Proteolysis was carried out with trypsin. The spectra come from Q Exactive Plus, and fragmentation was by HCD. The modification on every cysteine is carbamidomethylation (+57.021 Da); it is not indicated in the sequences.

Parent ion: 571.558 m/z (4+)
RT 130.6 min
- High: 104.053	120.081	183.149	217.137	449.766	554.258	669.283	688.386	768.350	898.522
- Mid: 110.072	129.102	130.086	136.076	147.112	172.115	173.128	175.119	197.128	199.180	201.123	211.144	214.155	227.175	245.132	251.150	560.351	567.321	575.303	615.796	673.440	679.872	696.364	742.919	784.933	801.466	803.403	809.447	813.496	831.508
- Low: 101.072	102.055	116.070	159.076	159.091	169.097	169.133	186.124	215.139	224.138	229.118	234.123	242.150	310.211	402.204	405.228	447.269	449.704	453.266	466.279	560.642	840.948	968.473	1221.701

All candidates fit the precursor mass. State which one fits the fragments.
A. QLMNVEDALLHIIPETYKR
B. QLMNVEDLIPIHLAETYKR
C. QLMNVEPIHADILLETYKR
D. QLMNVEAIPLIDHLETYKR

C; QLMNVEPIHADILLETYKR. Matching b and y ions: 6 for A, 6 for B, 10 for C and 8 for D.

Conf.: 99%
Ions assigned:
mz,ion
101.072,a(1)
102.055,immonium E
104.053,immonium M
110.072,immonium H
136.076,immonium Y
175.119,y(1)
214.155,a(2)
224.138,b(2)-H2O
242.150,b(2)
405.228,y(6)++
453.266,y(7)-NH3++
466.279,y(3)
567.321,y(4)
615.796,b(11)-H2O++
679.872,y(11)++
696.364,y(5)
784.933,y(13)++
809.447,y(6)
840.948,y(14)-NH3++
1221.701,y(10)
Likely interfering peptide: MLPLLEVAEK, charge 2, m/z 571.83; its peaks: y(1) 147.112, b(2) 245.132, y(5) 575.303, y(6) 688.386, y(7) 801.466, y(8) 898.522